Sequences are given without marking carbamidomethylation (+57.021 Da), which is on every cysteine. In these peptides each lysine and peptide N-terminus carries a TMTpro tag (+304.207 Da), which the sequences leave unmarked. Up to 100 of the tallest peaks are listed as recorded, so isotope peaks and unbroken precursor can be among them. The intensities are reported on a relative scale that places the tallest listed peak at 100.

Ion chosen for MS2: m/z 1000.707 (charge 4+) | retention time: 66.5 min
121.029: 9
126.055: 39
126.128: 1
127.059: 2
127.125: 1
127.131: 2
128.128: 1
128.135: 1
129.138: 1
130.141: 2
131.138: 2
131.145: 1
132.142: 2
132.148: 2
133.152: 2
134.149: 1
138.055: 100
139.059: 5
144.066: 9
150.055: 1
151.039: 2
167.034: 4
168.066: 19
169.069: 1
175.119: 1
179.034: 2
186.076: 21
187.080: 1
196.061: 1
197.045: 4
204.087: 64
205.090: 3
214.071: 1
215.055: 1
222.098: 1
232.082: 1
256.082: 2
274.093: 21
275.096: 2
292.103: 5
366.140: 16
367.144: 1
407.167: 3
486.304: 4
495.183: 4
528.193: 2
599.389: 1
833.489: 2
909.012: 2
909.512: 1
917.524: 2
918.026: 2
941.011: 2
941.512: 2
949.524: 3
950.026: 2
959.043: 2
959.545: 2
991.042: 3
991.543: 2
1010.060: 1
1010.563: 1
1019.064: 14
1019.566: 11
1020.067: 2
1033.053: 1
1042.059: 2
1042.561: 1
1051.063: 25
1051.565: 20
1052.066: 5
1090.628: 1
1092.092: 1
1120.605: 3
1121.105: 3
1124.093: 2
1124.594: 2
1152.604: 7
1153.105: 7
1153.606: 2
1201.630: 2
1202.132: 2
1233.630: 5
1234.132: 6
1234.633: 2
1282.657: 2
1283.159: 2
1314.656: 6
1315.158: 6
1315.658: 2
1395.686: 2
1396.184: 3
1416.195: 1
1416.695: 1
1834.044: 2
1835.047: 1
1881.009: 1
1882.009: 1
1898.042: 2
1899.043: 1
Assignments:
m/z 175.119: y1
m/z 486.304: y4
m/z 599.389: y5
m/z 833.489: y7
m/z 1090.628: y10
m/z 138.055: HexNAc fragment
m/z 144.066: HexNAc fragment
m/z 168.066: HexNAc-2H2O
m/z 186.076: HexNAc-H2O
m/z 204.087: HexNAc
m/z 274.093: NeuAc-H2O
m/z 292.103: NeuAc
m/z 366.140: HexHexNAc
m/z 528.193: Hex2HexNAc
m/z 949.524: Y0(2+)
m/z 1051.063: Y1(2+)
m/z 1124.093: Y1+Fuc(2+)
m/z 1233.630: Y3(2+)
m/z 1314.656: Y4(2+)
m/z 1395.686: Y5(2+)
m/z 1898.042: Y0
m/z 126.128: reporter
m/z 127.125: reporter
m/z 127.131: reporter
m/z 128.128: reporter
m/z 128.135: reporter
m/z 129.138: reporter
m/z 130.141: reporter
m/z 131.138: reporter
m/z 131.145: reporter
m/z 132.142: reporter
m/z 132.148: reporter
m/z 133.152: reporter
m/z 134.149: reporter
m/z 139.059: HexNAc fragment+i
m/z 169.069: HexNAc-2H2O+i
m/z 187.080: HexNAc-H2O+i
m/z 205.090: HexNAc+i
m/z 275.096: NeuAc-H2O+i
m/z 367.144: HexHexNAc+i
m/z 950.026: Y0(2+)+i
m/z 1051.565: Y1(2+)+i
m/z 1052.066: Y1(2+)+2i
m/z 1124.594: Y1+Fuc(2+)+i
m/z 1234.132: Y3(2+)+i
m/z 1234.633: Y3(2+)+2i
m/z 1315.158: Y4(2+)+i
m/z 1315.658: Y4(2+)+2i
m/z 1396.184: Y5(2+)+i
m/z 1899.043: Y0+i
Interpretation: M(+15.99)IEN(+2100.76)GSLSFLPTLR isolated at M+1
Probability: 0.90
Mods: oxidation on M1 and an N-glycan of composition HexNAc5Hex4Fuc1NeuAc1 on N4; Formula: C159[13C]7H273N25[15N]2O82S; Calculated monoisotopic mass: 3997.7919 Da; Bonds covered: 5 of 13; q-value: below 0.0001; Protein match: Biglycan (BGN, P21810); Position in protein: 267-280; Neutral mass: 3998.799 Da (M+1 peak); Order taken from the database: M1-N4, G5-L7, S8-F9, P11-L13

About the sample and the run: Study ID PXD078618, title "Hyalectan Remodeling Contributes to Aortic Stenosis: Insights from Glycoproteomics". The sample under study is from Homo sapiens. Recorded for this sample: material: aortic valve leaflet; extract: guanidine HCl extract, glycopeptide enriched (HILIC-Z); multiplexed groups: control valve, noncalcified and calcified regions of diseased valve, pooled reference. The proteins had been digested by trypsin. Spectra were acquired by HCD fragmentation; the instrument was Orbitrap Ascend.